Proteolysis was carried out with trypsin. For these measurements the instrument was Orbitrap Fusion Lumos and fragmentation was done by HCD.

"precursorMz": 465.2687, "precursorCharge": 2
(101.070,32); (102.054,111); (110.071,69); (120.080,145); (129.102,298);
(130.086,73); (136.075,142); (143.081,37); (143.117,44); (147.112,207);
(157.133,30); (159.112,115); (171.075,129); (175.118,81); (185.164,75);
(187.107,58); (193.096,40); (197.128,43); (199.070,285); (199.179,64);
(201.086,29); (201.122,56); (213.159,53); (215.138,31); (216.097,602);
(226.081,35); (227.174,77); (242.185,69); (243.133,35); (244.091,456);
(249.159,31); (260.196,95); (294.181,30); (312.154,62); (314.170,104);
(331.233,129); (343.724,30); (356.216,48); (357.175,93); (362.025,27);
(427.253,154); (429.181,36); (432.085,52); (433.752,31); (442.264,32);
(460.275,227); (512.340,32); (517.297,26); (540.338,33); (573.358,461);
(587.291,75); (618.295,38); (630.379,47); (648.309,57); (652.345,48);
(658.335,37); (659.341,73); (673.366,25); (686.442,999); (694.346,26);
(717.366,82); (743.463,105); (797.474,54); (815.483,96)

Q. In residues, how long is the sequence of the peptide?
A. Residues: 8.

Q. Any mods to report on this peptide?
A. Yes. Present: carbamidomethylation on the N-terminus.

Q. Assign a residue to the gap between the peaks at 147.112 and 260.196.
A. Observed 113.084, residue mass 113.084, matched to leucine or isoleucine (L/I).

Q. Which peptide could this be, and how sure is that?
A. [+57.0215]-GELLEAIK
Posterior probability: 85%

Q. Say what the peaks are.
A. Imm-E = 102.054, y1-18 = 129.102, y1-17 = 130.086, y1 = 147.112, int LL-28 = 199.179, int EA = 201.086, int EL-28 = 215.138, a2 = 216.097, b2-18 = 226.081, int LL = 227.174, y2-18 = 242.185, int EL = 243.133, b2 = 244.091, y2 = 260.196, int LEA = 314.170, y3 = 331.233, y6^2 = 343.724, int ELL = 356.216, b3 = 357.175, int LLEA = 427.253, y4-18 = 442.264, y4 = 460.275, y5 = 573.358, y6 = 686.442, y7-18 = 797.474, y7 = 815.483